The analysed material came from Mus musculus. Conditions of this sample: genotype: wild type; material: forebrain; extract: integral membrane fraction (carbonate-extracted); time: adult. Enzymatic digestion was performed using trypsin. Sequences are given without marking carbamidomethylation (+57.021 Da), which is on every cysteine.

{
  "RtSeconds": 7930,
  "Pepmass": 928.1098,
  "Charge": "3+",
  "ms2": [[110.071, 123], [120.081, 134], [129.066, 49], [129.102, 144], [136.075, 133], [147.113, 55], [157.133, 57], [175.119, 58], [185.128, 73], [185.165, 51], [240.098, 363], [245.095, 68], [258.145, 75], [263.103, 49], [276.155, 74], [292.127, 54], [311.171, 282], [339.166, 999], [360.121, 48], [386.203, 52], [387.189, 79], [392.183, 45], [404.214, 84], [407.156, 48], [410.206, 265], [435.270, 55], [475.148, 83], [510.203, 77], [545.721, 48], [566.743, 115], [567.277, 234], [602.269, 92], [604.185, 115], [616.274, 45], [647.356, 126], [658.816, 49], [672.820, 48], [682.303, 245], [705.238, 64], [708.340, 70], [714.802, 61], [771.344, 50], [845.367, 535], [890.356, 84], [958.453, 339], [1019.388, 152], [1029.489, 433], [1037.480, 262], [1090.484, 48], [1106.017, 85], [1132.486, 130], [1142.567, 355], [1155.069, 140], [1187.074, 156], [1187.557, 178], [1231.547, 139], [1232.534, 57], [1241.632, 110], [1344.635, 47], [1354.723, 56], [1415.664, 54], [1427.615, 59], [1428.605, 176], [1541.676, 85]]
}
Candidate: (pyro)-QQVAPM(ox)DDETGKELVLALYDYQEK
Confidence: 0.99
Alternative assignments: none
Mods: cyclisation to pyroglutamate on the N-terminus and oxidation on M6
Calculated monoisotopic mass: 2781.3055 Da
Mass error: +0.7 ppm
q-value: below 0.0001
From protein: Spectrin alpha chain, non-erythrocytic 1 (Sptan1, P16546)
Order taken from the database: Q1-Q2, P5-E13
Labelled peaks:
* 147.113 = y(1)
* 276.155 = y(2)
* 404.214 = y(3)
* 567.277 = y(4)
* 682.303 = y(5)
* 845.367 = y(6)
* 958.453 = y(7)
* 1029.489 = y(8)
* 1142.567 = y(9)
* 1241.632 = y(10)
* 1354.723 = y(11)
* 240.098 = b(2)
* 339.166 = b(3)
* 410.206 = b(4)
* 1428.605 = b(13)
* 714.802 = b(13)²⁺
* 1541.676 = b(14)
* 771.344 = b(14)²⁺
* 129.102 = y(1)-H2O
* 258.145 = y(2)-H2O
* 386.203 = y(3)-H2O
* 387.189 = y(3)-NH3
* 311.171 = a(3)
* 157.133 = LA-CO internal
* 185.128 = LA internal
* 245.095 = PM(ox) internal
* 292.127 = YQ internal
* 360.121 = PM(ox)D internal
* 392.183 = LYD internal
* 407.156 = DYQ internal
* 475.148 = PM(ox)DD internal
* 705.238 = PM(ox)DDET internal
* 136.075 = Y immonium